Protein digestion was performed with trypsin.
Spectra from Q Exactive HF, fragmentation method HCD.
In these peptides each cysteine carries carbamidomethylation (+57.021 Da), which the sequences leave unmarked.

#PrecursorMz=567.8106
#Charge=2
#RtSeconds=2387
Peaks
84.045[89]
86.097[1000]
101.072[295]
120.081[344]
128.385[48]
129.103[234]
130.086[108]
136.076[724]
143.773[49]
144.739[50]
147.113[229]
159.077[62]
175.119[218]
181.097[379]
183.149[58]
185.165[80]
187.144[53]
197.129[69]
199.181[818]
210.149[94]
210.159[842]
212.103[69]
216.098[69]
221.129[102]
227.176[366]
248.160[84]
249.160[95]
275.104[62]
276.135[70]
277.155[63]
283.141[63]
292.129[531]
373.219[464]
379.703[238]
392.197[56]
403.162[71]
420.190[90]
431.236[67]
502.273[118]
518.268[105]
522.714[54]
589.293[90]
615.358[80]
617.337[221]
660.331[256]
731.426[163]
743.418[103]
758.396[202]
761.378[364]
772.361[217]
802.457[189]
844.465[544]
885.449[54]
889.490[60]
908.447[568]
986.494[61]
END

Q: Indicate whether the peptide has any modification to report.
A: Nope.

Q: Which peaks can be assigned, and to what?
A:
175.119: y1
373.219: y3
589.293: y5
660.331: y6
761.378: y7
908.447: y8
227.176: b2
199.181: a2
86.097: imm L/I
120.081: imm F

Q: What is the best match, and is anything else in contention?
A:
- LIFTATDPTR | high

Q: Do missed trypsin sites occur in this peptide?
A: Zero.

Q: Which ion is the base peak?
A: m/z 86.097 corresponds to imm L/I, i.e. the immonium ion of leucine or isoleucine.

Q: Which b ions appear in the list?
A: b2.

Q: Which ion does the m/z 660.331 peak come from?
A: m/z 660.331 is labelled y6, which refers to the last 6 residues (ATDPTR), charge 1+.